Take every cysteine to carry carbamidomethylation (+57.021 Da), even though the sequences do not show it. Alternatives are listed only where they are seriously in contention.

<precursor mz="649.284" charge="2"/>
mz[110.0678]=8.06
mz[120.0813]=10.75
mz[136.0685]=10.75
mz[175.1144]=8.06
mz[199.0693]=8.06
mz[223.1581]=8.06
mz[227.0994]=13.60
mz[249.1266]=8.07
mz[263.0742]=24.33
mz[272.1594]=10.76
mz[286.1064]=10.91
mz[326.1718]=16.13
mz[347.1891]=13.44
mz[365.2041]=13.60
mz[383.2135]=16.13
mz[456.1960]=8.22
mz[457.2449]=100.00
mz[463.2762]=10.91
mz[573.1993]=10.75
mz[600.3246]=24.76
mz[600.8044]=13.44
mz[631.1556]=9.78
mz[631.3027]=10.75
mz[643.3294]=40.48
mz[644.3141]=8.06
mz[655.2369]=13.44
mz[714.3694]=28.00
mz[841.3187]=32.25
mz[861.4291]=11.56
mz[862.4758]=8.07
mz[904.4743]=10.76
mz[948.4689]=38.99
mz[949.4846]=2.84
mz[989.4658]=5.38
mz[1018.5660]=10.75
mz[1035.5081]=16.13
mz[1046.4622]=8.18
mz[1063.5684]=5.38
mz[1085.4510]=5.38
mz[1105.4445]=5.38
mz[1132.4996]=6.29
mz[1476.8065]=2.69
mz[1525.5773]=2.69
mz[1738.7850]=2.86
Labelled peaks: y4 at 457.2449, y5 +W at 643.3294, y6 +A at 714.3694, y7 +F at 861.4291, y8 +S at 948.4689, y9 +S at 1035.5081, b2 +M[Oxidation]D at 263.0742, b6 at 655.2369, b7 +W at 841.3187, y10-H2O at 1132.4996, b2-CH4SO at 199.0693, b10-H2O at 1105.4445, Imm-F at 120.0813
Peptide candidates:
- M[Oxidation]DSSFAWPANR (99%)
Mods: oxidation on M1
Cleavages seen: 6 of 10
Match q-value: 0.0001
Precursor neutral mass: 1296.553 Da
Order not fixed by the main ion series: M1-D2, P8-R11

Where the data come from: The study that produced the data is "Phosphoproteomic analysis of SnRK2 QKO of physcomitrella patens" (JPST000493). Sample details: organism: Physcomitrella patens. Digestion: trypsin. Source instrument: TripleTOF 5600.